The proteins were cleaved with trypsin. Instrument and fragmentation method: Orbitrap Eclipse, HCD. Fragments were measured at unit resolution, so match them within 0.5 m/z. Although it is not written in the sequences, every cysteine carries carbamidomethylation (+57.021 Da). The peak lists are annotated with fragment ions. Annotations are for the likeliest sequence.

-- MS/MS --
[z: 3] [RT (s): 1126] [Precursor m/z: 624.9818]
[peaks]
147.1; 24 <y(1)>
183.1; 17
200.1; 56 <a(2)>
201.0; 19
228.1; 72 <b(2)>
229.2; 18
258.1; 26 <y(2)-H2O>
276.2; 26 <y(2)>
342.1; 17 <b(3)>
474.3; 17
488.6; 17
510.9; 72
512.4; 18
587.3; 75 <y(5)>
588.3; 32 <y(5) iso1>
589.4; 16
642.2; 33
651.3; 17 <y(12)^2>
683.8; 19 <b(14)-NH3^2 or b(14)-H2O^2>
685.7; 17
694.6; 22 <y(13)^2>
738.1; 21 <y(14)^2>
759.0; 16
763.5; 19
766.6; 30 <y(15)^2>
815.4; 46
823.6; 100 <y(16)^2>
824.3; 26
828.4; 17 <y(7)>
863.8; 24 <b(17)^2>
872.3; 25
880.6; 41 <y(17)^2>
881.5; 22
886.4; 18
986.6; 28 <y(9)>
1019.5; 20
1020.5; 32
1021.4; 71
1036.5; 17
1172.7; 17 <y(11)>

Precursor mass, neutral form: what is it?
1871.924 Da, found by subtracting 1.00728 from the m/z and multiplying the difference by 3.

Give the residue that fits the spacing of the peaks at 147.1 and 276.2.
The gap amounts to 129.1; the matching residue is glutamate (E) at residue mass 129.0.

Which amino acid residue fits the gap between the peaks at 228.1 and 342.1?
The observed gap, 114.0, agrees with the residue mass of asparagine (N), 114.0.

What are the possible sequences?
INNGSSQADGTLKPVDEK - 99%

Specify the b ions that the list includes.
b2, b3 and b17.